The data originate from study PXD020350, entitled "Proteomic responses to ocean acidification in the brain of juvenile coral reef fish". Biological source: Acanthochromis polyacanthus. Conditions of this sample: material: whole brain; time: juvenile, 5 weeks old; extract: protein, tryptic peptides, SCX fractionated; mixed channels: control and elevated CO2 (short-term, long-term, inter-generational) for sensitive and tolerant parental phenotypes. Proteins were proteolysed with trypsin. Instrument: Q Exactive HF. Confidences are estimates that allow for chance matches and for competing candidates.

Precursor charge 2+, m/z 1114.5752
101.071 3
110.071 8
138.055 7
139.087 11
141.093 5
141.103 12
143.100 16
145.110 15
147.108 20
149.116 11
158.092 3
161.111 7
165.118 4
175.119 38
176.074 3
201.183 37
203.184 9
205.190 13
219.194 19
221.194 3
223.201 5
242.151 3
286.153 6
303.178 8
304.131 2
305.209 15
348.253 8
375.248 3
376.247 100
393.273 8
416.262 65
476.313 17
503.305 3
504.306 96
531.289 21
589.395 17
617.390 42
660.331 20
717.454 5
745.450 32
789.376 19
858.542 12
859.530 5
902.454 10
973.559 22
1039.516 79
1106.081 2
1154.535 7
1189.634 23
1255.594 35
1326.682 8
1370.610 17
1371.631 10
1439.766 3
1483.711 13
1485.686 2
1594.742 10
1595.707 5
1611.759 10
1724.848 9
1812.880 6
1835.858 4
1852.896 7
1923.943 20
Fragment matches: 175.119 -> y1 | 303.178 -> y2 | 416.262 -> y3 | 531.289 -> y4 | 660.331 -> y5 | 789.376 -> y6 | 902.454 -> y7 | 1039.516 -> y8 | 1154.535 -> y9 | 1255.594 -> y10 | 1370.610 -> y11 | 1483.711 -> y12 | 1611.759 -> y13 | 1724.848 -> y14 | 1852.896 -> y15 | 376.247 -> b1 | 504.306 -> b2 | 617.390 -> b3 | 745.450 -> b4 | 858.542 -> b5 | 973.559 -> b6 | 1189.634 -> b8 | 1326.682 -> b9 | 1439.766 -> b10 | 1812.880 -> b13 | 158.092 -> y1-NH3 | 286.153 -> y2-NH3 | 1594.742 -> y13-NH3 | 1835.858 -> y15-NH3 | 348.253 -> a1 | 476.313 -> a2 | 589.395 -> a3 | 717.454 -> a4 | 1106.081 -> prec-NH3²⁺ | 242.151 -> internal QI | 101.071 -> immonium Q | 110.071 -> immonium H
Proposed peptide: (+304.21)-AQIQLDTDHIEEDIQR
Match confidence: 0.99
Mods: an iTRAQ 8-plex tag on the N-terminus; Formula: C87[13C]7H154N27[15N]O34; Mass error: -1.3 ppm; From protein: Neurofilament medium chain a (A0A3Q1HS12); Taxon: Acanthochromis polyacanthus; Precursor neutral mass: 2227.136 Da; Order not fixed by the main ion series: none